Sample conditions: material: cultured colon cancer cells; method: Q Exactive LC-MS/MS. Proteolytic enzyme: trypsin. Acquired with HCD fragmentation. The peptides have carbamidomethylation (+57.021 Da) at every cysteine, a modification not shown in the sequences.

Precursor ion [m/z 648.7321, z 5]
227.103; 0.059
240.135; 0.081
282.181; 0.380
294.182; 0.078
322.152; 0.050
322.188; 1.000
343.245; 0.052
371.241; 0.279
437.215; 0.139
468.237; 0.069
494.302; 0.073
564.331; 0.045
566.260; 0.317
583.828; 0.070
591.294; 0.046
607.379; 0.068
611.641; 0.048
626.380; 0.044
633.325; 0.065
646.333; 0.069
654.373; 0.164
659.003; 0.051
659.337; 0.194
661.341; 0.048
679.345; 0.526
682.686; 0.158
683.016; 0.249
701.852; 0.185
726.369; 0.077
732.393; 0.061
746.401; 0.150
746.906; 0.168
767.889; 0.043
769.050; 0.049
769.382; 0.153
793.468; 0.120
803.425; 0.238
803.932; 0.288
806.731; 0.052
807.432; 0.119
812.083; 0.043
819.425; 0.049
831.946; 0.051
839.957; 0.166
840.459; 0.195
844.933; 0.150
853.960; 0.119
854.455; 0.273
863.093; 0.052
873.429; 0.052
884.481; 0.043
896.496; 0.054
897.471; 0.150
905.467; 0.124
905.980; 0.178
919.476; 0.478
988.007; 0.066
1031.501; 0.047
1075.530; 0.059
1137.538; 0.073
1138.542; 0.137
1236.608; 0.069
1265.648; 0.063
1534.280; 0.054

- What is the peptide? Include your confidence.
  1. RTIPWLENRVPENTMHAMQQKLEDFR (confidence 0.99)

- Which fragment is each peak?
  m/z 227.103: internal PE
m/z 322.188: y2
m/z 343.245: a3
m/z 371.241: b3
m/z 437.215: y3
m/z 468.237: y11(3+)
m/z 566.260: y4
m/z 583.828: b9(2+)
m/z 626.380: a5
m/z 633.325: y10(2+)
m/z 654.373: b5
m/z 659.003: b16(3+)
m/z 661.341: y5-18
m/z 679.345: y5
m/z 682.686: b17(3+)
m/z 683.016: b17(3+) 13C
m/z 701.852: y11(2+)
m/z 726.369: b18(3+)
m/z 746.401: b12(2+)
m/z 746.906: b12(2+) 13C
m/z 769.050: b19(3+)
m/z 803.425: b13(2+)
m/z 803.932: b13(2+) 13C
m/z 807.432: y6
m/z 853.960: b14(2+)
m/z 896.496: b7
m/z 919.476: b15(2+)
m/z 988.007: b16(2+)
m/z 1265.648: y10

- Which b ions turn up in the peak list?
  b3, b5, b7, b9, b12, b13, b14, b15, b16, b17, b18 and b19.